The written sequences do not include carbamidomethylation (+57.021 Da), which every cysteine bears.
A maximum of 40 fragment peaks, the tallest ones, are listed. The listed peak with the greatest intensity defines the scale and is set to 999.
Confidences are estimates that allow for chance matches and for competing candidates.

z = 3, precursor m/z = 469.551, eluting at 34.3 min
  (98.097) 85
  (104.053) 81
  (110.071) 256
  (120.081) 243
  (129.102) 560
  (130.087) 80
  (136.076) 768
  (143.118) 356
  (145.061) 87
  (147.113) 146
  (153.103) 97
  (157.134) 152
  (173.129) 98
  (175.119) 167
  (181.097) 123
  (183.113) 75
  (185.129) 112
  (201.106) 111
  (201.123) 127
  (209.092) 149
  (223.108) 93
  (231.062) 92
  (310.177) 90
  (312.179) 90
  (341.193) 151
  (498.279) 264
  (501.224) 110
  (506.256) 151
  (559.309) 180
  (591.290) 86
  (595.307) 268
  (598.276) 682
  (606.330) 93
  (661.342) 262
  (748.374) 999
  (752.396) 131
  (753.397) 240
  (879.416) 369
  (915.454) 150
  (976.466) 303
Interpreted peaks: y1 (175.12); y2 (312.18); y4 (498.28); y5 (661.34); y6 (748.37); y7 (879.42); y8 (976.47); a2 (201.12); int DD (231.06); Imm-M (104.05); Imm-H (110.07); Imm-Y (136.08)
Match: IDDSPMSYSVHR, probability 0.99
Formula: C59H91N17O21S | Explained intensity: 44% | Backbone bonds with an ion: 7 of 11 | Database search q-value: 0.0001 | Source protein: C2H2-type domain-containing protein (A0A5K4F108) | Observed mass: 1405.631 Da | Order taken from the database: I1-S4, S9-V10

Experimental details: The biological material was derived from Schistosoma mansoni. Digested with trypsin.